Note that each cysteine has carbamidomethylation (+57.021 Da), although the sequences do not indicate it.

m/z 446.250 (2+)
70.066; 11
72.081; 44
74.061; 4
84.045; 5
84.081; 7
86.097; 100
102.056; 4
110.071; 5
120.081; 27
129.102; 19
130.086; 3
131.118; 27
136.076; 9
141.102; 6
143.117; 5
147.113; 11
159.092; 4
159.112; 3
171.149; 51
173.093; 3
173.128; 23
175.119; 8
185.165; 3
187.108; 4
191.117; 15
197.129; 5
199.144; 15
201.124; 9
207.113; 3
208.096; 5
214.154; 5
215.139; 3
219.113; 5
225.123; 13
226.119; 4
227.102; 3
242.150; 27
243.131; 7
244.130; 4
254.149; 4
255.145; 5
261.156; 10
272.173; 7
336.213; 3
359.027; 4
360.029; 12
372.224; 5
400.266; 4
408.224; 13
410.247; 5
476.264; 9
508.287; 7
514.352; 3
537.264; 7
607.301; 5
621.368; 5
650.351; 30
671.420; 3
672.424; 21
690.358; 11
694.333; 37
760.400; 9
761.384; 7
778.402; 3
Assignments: 147.113 y1 +K | 261.156 y2 +N | 408.224 y3 +F | 537.264 y4 +E | 650.351 y5 +L | 778.402 y6 +Q | 242.150 b2 +LQ | 129.102 y1-H2O | 130.086 y1-NH3 | 244.130 y2-NH3 | 760.400 y6-H2O | 761.384 y6-NH3 | 225.123 b2-NH3 | 214.154 a2 | 84.045 imm E-H2O | 84.081 imm K-NH3 | 86.097 imm L/I | 102.056 imm E | 120.081 imm F
Top candidate: LQLEFNK (prob. 99%)
PTMs: none
Intensity explained: 41%
Bonds covered: 6 of 6
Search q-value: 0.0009
Measured neutral mass: 890.485 Da

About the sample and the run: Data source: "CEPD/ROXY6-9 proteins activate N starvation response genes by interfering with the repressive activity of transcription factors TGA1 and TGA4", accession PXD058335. organism=Arabidopsis thaliana. Conditions of this sample: strain: Col-0; material: root; treatment: biotin 150 µM, 1 h; extract: streptavidin pull-down of biotinylated proteins. Proteins were proteolysed with trypsin. Which instrument? Q Exactive HF. Fragment peaks have been charge-reduced to 1+ wherever their charge could be determined.